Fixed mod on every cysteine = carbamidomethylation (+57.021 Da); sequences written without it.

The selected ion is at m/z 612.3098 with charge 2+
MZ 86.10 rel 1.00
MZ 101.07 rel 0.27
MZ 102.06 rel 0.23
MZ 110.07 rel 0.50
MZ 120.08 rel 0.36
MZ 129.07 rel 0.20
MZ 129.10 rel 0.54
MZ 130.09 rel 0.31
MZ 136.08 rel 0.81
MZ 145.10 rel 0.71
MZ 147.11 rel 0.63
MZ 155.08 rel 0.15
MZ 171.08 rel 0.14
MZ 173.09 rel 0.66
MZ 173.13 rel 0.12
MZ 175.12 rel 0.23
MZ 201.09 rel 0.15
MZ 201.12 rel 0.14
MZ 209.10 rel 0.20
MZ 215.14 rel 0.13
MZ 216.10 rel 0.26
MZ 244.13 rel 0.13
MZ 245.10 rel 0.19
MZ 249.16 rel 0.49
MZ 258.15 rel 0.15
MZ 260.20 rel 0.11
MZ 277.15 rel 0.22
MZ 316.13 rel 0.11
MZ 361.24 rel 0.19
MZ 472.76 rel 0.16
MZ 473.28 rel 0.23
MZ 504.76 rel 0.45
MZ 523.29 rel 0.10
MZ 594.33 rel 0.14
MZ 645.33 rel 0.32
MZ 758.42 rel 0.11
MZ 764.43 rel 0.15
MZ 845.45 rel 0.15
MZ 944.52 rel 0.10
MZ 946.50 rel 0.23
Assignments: {"147.11": "y1 +K", "523.29": "y4 +TFQ", "594.33": "y5 +A", "764.43": "y7 +AV", "504.76": "y9 2+ +PM(ox)", "216.10": "b2 +TN", "129.10": "y1-H2O", "130.09": "y1-NH3", "258.15": "y2-NH3", "944.52": "y9-CH4SO", "472.76": "y9-CH4SO 2+", "316.13": "internal-PM(ox)A", "101.07": "Imm-Q", "120.08": "Imm-F"}
Putative peptide: TNPM(ox)AVATFQK (prob. 0.99)
PTMs: oxidation on M4
Chemical formula: C53H86N14O17S
Theoretical neutral mass: 1222.6016 Da
Precursor mass error: +2.8 ppm
Share of listed intensity explained: 33%
Backbone bonds with an ion: 5 of 10
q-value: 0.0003
Protein's organism: Caenorhabditis elegans
Neutral mass: 1222.605 Da

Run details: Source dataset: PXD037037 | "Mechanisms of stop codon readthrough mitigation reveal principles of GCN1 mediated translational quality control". Species listed for the study: Caenorhabditis elegans and Homo sapiens. Peptides were generated by digestion with trypsin. How were the spectra acquired? On Q Exactive HF, using HCD.